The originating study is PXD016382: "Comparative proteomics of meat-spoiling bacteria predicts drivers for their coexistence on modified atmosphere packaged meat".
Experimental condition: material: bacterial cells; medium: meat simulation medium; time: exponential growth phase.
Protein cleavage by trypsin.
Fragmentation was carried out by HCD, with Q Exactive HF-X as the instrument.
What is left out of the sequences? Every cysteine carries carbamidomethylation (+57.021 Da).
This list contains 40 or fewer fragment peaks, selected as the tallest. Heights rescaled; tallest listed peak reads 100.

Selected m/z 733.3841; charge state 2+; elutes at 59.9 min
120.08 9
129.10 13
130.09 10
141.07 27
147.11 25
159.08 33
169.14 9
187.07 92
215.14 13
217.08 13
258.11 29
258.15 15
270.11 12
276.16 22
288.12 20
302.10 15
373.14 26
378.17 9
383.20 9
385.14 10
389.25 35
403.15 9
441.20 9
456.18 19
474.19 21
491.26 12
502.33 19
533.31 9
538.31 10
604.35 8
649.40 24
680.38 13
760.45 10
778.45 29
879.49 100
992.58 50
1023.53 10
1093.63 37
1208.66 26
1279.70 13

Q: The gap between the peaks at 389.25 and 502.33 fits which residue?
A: The spacing of 113.08 matches leucine or isoleucine (L/I), whose residue mass is 113.08.

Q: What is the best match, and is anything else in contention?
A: ADADTLTEFLLEK
Est. probability: 99%
Other candidates: none

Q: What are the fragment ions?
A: {"879.49": "y7", "187.07": "b2", "992.58": "y8", "1093.63": "y9", "389.25": "y3", "159.08": "a2", "258.11": "b3", "778.45": "y6", "373.14": "b4", "1208.66": "y10", "147.11": "y1", "649.40": "y5", "276.16": "y2", "474.19": "b5", "288.12": "internal-ADT", "502.33": "y4", "456.18": "b5-H2O", "302.10": "internal-DAD", "258.15": "y2-H2O", "1279.70": "y11", "215.14": "internal-TL", "129.10": "y1-H2O", "217.08": "internal-DT", "270.11": "internal-ADT-H2O", "491.26": "internal-LTEF", "538.31": "y9-H2O 2+", "130.09": "y1-NH3", "378.17": "internal-TEF", "120.08": "F immonium", "403.15": "internal-DADT"}

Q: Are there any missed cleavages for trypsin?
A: There are none.

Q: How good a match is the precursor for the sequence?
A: With a calculated m/z of 733.3747, the error comes to +12.9 ppm.